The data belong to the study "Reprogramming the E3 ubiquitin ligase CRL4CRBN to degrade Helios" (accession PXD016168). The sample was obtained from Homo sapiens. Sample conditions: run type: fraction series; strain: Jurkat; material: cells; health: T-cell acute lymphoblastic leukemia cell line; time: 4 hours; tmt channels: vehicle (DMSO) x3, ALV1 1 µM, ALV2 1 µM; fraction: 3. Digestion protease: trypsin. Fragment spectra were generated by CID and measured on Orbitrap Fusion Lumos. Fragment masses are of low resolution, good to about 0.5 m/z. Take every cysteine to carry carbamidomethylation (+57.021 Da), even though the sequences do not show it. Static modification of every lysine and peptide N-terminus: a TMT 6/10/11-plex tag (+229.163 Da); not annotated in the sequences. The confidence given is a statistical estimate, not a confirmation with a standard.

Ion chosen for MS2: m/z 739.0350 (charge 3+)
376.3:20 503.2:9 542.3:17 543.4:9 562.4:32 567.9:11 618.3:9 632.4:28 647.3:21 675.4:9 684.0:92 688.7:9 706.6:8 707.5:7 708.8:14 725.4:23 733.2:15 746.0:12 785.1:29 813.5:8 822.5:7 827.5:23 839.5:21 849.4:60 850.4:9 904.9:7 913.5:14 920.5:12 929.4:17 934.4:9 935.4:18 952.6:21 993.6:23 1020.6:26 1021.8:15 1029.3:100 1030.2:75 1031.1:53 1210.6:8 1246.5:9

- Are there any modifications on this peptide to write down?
  The answer is no.

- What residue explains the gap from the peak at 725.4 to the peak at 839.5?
  The observed gap, 114.1, agrees with the residue mass of asparagine (N), 114.0.

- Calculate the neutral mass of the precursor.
  2214.083 Da; that is (m/z − 1.00728) times 3.

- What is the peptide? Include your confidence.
  CQESDREELNYWK (99%)

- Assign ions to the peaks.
  376.3 -> y1; 562.4 -> y2; 725.4 -> y3; 839.5 -> y4; 952.6 -> y5; 1210.6 -> y7; 684.0 -> y8(2+); 785.1 -> y10(2+); 913.5 -> y12(2+); 647.3 -> b3; 503.2 -> b6(2+); 567.9 -> b7(2+); 632.4 -> b8(2+); 688.7 -> b9(2+); 746.0 -> b10(2+); 827.5 -> b11(2+); 920.5 -> b12(2+); 822.5 -> y4-NH3; 935.4 -> y5-NH3; 1246.5 -> b8-NH3; 849.4 -> b5 or y11(2+); 733.2 -> precursor-H2O(3+)

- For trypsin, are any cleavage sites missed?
  missed=1; after R6.

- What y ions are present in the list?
  y1, y2, y3, y4, y5, y7, y8, y10 and y12.

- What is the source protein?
  Protein CBFA2T2 (CBFA2T2, O43439), residues 375 to 387.

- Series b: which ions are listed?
  b3, b6, b7, b8, b9, b10, b11 and b12.